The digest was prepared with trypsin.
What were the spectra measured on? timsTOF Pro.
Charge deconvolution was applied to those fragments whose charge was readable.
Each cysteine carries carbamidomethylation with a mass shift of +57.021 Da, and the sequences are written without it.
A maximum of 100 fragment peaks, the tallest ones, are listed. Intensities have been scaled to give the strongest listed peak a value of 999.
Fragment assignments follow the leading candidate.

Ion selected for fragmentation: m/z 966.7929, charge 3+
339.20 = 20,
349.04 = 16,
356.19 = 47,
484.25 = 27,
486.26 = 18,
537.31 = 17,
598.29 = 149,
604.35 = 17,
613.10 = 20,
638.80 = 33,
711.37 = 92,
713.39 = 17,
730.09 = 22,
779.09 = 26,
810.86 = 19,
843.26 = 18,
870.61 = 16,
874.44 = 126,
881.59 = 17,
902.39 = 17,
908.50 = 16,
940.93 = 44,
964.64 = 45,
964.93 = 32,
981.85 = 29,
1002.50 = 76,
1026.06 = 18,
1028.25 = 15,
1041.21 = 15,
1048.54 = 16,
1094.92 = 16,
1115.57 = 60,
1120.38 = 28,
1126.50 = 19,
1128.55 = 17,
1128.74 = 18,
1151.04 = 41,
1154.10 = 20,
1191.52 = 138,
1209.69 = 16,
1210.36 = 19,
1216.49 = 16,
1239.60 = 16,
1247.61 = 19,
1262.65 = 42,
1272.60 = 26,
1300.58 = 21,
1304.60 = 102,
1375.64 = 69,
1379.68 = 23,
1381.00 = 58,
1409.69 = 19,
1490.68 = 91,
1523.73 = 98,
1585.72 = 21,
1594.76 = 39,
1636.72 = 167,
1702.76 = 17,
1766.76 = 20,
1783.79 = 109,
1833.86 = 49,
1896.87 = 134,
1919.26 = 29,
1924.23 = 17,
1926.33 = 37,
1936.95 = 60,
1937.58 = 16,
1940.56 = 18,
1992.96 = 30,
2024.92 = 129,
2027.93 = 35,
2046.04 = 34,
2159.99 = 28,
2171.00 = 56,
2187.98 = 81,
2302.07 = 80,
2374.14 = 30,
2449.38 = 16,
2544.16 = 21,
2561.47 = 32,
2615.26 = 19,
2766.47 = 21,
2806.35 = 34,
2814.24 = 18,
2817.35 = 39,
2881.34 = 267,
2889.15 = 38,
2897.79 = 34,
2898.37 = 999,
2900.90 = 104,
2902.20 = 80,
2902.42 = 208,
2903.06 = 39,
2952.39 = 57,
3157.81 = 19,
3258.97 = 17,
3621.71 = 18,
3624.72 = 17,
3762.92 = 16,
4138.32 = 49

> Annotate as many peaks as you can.
356.19 -> y3, 484.25 -> y4, 598.29 -> y5, 711.37 -> y6, 874.44 -> y7, 1002.50 -> y8, 1115.57 -> y9, 1262.65 -> y10, 1409.69 -> y11, 1523.73 -> y12, 1594.76 -> y13, 2046.04 -> y17, 1191.52 -> b10, 1304.60 -> b11, 1375.64 -> b12, 1636.72 -> b14, 1783.79 -> b15, 1896.87 -> b16, 2024.92 -> b17, 2187.98 -> b18, 1151.04 -> b19++, 1766.76 -> b15-NH3, 2159.99 -> a18, 2898.37 -> p, 339.20 -> int. LPQ

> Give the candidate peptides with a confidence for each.
M[Oxidation]HPNNENLPQLANM[Oxidation]FLQYLNQSLH [secure, 99%]

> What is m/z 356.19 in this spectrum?
That's y3 at m/z 356.19, in other words the last 3 residues (SLH), charge 1+.

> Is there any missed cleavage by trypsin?
No, none.

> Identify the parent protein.
Protein KTI12 homolog (Kti12, Q9D1R2), residues 328 to 351.

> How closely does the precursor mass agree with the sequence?
Expected m/z 966.7936; deviation -0.7 ppm.